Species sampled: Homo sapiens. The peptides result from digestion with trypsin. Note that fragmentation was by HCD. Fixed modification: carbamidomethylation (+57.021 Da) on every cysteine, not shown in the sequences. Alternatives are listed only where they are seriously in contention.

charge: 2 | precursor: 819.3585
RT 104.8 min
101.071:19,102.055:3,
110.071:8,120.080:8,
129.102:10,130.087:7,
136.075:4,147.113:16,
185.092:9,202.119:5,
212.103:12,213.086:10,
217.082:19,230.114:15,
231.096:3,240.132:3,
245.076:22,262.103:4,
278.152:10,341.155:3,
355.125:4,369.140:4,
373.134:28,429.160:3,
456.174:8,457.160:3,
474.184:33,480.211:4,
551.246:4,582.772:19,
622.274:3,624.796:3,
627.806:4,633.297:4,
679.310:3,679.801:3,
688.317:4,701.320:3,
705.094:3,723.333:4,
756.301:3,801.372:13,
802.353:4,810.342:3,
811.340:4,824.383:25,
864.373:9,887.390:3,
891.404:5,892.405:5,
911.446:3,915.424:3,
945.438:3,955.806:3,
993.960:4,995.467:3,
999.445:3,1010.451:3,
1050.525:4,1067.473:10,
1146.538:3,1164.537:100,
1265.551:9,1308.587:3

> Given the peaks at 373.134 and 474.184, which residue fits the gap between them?
The spacing of 101.050 matches threonine (T), whose residue mass is 101.048.

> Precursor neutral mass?
The expression (m/z − 1.00728) × 2 evaluates to 1636.702 Da.

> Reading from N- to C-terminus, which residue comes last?
Lysine, i.e. K.

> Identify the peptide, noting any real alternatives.
DEQTPGWTTAASDMK
Certainty: very high, 99%

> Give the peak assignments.
101.071	imm. Q
102.055	imm. E
129.102	y1-H2O
130.087	y1-NH3
147.113	y1
202.119	int QT-CO
212.103	int QT-H2O
217.082	a2
230.114	int QT
245.076	b2
278.152	y2
355.125	b3-H2O
373.134	b3
456.174	b4-H2O
457.160	b4-NH3
474.184	b4
480.211	y4
551.246	y5
582.772	y11++
633.297	y12++
688.317	y13-H2O++
723.333	y7
810.342	parent-H2O++
824.383	y8
1010.451	y9
1067.473	y10
1146.538	y11-H2O
1164.537	y11

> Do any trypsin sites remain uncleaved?
There are none.

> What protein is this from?
Zinc finger and BTB domain-containing protein 14 (ZBTB14, O43829), residues 250 to 264.

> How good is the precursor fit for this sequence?
Taking 819.3592 as the calculated m/z, the error equals -0.9 ppm.